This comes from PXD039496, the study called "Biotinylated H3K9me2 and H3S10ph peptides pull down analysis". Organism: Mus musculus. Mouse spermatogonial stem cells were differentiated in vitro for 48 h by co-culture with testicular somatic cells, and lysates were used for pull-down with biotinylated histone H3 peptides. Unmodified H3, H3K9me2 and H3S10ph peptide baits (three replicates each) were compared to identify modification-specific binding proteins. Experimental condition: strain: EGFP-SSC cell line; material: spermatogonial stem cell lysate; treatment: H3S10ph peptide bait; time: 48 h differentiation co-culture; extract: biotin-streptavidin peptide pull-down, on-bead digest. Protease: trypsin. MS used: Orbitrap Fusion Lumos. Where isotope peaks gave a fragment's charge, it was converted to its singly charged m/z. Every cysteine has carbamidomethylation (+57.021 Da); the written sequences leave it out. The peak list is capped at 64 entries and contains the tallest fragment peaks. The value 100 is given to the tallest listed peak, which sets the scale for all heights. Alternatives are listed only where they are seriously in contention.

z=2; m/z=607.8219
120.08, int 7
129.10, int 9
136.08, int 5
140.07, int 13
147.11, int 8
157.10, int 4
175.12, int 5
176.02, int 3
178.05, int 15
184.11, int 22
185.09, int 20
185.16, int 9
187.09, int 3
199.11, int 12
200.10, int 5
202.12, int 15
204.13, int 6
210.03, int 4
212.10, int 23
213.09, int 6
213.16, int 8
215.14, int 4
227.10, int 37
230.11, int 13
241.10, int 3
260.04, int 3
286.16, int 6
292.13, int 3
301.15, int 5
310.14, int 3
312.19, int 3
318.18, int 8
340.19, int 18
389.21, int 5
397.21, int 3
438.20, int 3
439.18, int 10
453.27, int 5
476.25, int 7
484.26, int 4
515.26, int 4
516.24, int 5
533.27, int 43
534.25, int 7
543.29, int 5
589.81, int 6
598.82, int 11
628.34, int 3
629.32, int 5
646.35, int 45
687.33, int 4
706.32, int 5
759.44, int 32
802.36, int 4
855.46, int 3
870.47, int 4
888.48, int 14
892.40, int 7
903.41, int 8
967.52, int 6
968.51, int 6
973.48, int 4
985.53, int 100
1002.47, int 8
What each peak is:
  147.11 y1+
  204.13 y2+
  318.18 y3+
  389.21 y4+
  476.25 y5+
  533.27 y6+
  646.35 y7+
  759.44 y8+
  888.48 y9+
  985.53 y10+
  230.11 b2+
  129.10 y1-H2O+
  301.15 y3-NH3+
  515.26 y6-H2O+
  516.24 y6-NH3+
  628.34 y7-H2O+
  629.32 y7-NH3+
  870.47 y9-H2O+
  967.52 y10-H2O+
  968.51 y10-NH3+
  484.26 y10-H2O++
  212.10 b2-H2O+
  213.09 b2-NH3+
  310.14 b3-NH3+
  438.20 b4-H2O+
  439.18 b4-NH3+
  202.12 a2+
  598.82 precursor-H2O++
  199.11 internal-TP
  227.10 internal-PE
  340.19 internal-PEI
  453.27 internal-PEIL
Best candidate: QTPEILGSANGK
Posterior probability: 0.99
Modifications: none
Formula: C51H87N15O19
Precursor error: -0.8 ppm
Intensity explained: 69%
Protein: Histone-lysine N-methyltransferase NSD2 (Nsd2, Q8BVE8)
Position in protein: 23-34
Taxon: Mus musculus